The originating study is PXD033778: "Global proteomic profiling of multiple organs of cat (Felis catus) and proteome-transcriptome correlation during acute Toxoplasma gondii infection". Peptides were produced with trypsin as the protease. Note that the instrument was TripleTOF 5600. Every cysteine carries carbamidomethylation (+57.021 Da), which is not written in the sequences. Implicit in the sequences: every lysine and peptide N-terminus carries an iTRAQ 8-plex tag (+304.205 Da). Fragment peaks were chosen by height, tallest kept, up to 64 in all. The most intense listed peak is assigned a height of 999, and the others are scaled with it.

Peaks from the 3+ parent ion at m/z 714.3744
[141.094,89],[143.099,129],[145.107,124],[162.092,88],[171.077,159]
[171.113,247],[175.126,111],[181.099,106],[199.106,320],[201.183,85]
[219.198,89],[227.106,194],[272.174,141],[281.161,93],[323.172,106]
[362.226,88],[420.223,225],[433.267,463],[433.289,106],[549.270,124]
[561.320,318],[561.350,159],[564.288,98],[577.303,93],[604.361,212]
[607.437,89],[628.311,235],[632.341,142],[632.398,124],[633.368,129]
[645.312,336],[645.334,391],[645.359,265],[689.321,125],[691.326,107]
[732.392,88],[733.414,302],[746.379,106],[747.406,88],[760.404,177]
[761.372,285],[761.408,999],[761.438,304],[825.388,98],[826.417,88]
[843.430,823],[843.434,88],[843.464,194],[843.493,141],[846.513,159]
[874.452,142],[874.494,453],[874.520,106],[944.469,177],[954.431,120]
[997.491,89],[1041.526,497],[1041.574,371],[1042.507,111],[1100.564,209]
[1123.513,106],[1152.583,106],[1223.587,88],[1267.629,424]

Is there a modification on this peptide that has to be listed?
Nope.

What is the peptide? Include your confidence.
QQAEIPEPTPTPQGTSR
Match confidence: very high, 99%

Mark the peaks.
internal-PT-CO at 171.113; internal-PT at 199.106; y6++ at 323.172; y4 at 420.223; b1 at 433.267; b2 at 561.320; a3 at 604.361; y6-NH3 at 628.311; y6 at 645.334; a4 at 733.414; y7 at 746.379; b4 at 761.408; y8-NH3 at 826.417; y8 at 843.430; b5 at 874.494; y9 at 944.469; y10 at 1041.526; y11-H2O at 1152.583; y12 at 1267.629

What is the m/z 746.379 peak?
The signal at m/z 746.379 corresponds to y7, namely the last 7 residues (TPQGTSR), charge 1+.

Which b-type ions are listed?
b1, b2, b4 and b5.

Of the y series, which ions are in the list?
y4, y6, y7, y8, y9, y10 and y12.

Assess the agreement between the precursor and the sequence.
Error -2.5 ppm vs. calculated m/z 714.3762.